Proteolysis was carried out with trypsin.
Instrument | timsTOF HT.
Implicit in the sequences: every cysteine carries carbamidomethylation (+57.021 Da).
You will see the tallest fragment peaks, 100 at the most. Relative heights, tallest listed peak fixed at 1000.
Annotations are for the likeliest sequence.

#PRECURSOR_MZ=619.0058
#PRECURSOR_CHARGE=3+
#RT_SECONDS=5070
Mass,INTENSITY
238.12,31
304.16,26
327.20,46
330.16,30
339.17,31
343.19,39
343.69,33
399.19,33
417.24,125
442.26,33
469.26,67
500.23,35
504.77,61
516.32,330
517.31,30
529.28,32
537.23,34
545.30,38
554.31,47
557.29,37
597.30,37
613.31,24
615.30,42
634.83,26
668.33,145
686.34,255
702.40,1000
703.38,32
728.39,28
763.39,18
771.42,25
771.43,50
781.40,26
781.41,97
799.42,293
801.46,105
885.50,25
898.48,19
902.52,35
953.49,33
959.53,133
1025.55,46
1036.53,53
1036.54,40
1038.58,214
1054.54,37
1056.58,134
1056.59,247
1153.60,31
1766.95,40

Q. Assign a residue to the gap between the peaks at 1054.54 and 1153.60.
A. For a gap of 99.06, the match is valine (V), with residue mass 99.07.

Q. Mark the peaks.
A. [(304.16, "y2 +ER"), (417.24, "y3 +I"), (516.32, "y4 +V"), (702.40, "y5 +W"), (801.46, "y6 +V"), (902.52, "y7 +T"), (959.53, "y8 +G"), (1056.58, "y9 +P"), (557.29, "b6"), (686.34, "b7 +E"), (799.42, "b8 +L"), (953.49, "b10 +PG"), (1054.54, "b11 +T"), (1153.60, "b12 +V"), (343.19, "y5-NH3++"), (1038.58, "y9-H2O"), (1766.95, "y16-NH3"), (339.17, "b4-H2O"), (668.33, "b7-H2O"), (781.41, "b8-H2O"), (1036.53, "b11-H2O"), (771.43, "a8"), (330.16, "internal-ISE"), (615.30, "internal-PTSISE")]

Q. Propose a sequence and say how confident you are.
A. {"APTSISELPGTVWVIER": "almost certain, 99%"}